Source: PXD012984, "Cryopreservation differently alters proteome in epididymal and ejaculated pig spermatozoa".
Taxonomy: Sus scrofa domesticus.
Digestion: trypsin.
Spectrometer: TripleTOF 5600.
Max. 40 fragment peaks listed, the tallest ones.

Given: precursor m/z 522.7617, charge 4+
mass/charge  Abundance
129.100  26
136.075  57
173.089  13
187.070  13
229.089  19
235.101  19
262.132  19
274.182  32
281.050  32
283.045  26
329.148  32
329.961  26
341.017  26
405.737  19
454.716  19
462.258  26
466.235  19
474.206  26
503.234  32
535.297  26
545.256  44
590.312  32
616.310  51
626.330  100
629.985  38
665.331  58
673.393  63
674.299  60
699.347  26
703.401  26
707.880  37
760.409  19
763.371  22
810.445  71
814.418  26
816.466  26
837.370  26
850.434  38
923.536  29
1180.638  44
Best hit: AEKSEEYAEQLHVQLADK
Reliability: 90%
Could also be: none found
Explained intensity: 50% | Backbone bonds with an ion: 8 of 17 | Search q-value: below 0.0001 | Observed mass: 2087.018 Da | Stretches of unproven order: A1-E2, K3-E5, E9-Q10, V13-K18
Peaks accounted for:
| m/z | ion |
|---|---|
| 136.075 | immonium Y |
| 173.089 | a2 |
| 187.070 | internal-AD |
| 329.148 | internal-AEQ |
| 545.256 | b5 |
| 626.330 | y11^2 |
| 629.985 | y16^3 |
| 673.393 | y6 |
| 674.299 | b6 |
| 699.347 | y12-17^2 |
| 707.880 | y12^2 |
| 763.371 | y13-18^2 |
| 810.445 | y7 |
| 837.370 | b7 |
| 923.536 | y8 |
| 1180.638 | y10 |